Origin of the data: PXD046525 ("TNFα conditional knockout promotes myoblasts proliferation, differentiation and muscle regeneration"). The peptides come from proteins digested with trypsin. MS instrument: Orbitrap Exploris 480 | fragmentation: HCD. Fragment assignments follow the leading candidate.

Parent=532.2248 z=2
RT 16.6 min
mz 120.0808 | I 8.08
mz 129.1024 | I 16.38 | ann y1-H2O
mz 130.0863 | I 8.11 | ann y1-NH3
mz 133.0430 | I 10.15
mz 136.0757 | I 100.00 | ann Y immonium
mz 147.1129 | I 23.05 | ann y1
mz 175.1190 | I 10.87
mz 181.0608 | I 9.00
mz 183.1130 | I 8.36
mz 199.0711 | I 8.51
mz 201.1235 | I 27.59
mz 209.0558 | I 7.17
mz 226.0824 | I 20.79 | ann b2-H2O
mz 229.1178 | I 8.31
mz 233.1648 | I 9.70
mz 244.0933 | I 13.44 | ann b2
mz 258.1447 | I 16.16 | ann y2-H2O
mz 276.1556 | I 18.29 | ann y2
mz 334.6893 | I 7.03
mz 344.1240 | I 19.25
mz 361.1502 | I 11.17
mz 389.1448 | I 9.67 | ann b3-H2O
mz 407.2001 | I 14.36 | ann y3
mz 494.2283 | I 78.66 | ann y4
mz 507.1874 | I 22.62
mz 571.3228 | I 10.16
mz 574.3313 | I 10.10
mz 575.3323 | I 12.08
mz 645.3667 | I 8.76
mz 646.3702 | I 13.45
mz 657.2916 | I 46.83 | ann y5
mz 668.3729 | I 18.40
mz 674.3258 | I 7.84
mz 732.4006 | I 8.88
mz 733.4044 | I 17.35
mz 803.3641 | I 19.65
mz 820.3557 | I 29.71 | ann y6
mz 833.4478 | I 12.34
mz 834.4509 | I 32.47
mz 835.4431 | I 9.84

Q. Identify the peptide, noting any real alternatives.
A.
1. ENYYSMEK | 99%
Probably mixed in: EVTSATNALR/2 at m/z 531.28, with 175.12 -> y1, 229.12 -> b2, 574.33 -> y5, 645.37 -> y6, 732.40 -> y7, 833.45 -> y8